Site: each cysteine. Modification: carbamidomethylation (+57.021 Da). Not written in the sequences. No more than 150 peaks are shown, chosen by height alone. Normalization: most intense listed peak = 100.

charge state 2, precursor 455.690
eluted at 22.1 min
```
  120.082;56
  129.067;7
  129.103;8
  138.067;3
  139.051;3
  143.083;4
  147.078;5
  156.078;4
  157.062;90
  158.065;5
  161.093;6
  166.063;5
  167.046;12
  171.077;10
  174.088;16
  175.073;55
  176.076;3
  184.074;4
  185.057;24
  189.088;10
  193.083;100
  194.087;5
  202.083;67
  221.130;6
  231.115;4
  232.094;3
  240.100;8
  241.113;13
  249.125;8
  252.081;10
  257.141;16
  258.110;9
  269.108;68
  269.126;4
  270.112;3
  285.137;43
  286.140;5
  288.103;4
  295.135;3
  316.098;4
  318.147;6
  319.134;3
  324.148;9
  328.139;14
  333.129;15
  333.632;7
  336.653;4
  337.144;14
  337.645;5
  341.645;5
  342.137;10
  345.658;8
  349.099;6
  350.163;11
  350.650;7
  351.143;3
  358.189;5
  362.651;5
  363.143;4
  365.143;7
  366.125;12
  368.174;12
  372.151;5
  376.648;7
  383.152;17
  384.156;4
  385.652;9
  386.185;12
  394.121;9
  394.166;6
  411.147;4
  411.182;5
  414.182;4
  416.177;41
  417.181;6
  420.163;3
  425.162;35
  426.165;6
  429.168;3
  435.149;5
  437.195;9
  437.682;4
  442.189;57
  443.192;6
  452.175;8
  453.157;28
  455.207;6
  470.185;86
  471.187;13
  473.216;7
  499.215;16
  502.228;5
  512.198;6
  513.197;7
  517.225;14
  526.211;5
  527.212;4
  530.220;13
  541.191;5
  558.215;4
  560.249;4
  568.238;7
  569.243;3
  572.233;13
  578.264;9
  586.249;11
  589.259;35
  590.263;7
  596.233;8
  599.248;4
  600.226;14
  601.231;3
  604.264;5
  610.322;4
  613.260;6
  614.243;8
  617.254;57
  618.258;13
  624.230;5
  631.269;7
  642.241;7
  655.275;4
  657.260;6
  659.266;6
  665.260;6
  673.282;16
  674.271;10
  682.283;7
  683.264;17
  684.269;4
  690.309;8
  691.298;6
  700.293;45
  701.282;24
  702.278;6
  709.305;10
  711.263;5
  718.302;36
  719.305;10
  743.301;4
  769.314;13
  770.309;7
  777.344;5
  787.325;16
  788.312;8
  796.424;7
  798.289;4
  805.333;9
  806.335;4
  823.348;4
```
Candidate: SNMHFTSS
Confidence in the match: secure
Mods: none | Chemical formula: C37H55N11O14S | Explained intensity: 63% | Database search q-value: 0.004 | Cleavage: one end was not made by the enzyme
Assignments:
  120.082 imm. F
  161.093 int TS-CO
  171.077 int TS-H2O
  174.088 a2
  175.073 y2-H2O
  176.076 y2-H2O isotope
  184.074 b2-H2O
  185.057 b2-NH3
  189.088 int TS
  193.083 y2
  194.087 y2 isotope
  202.083 b2
  221.130 int FT-CO
  231.115 int FT-H2O
  241.113 int MH-CO
  249.125 int FT
  257.141 int HF-CO
  269.108 int MH
  270.112 int MH isotope
  285.137 int HF
  286.140 int HF isotope
  316.098 b3-NH3
  333.129 b3
  350.650 b6-H2O++
  351.143 b6-NH3++
  368.174 int HFT-H2O
  383.152 int NMH
  384.156 int NMH isotope
  386.185 int HFT
  394.166 b7-H2O++
  416.177 int MHF
  417.181 int MHF isotope
  442.189 a4
  443.192 a4 isotope
  452.175 b4-H2O
  453.157 b4-NH3
  470.185 b4
  471.187 b4 isotope
  473.216 int HFTS
  517.225 int MHFT
  530.220 int NMHF
  560.249 y5-H2O
  578.264 y5
  589.259 a5
  590.263 a5 isotope
  599.248 b5-H2O
  600.226 b5-NH3
  601.231 b5-NH3 isotope
  617.254 b5
  618.258 b5 isotope
  690.309 a6
  700.293 b6-H2O
  701.282 b6-NH3
  709.305 y6
  718.302 b6
  719.305 b6 isotope
  777.344 a7
  787.325 b7-H2O
  788.312 b7-NH3
  805.333 b7
  806.335 b7 isotope
  823.348 y7

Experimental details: Cleavage enzyme: trypsin. Fragmentation: HCD; instrument: Orbitrap Exploris 480.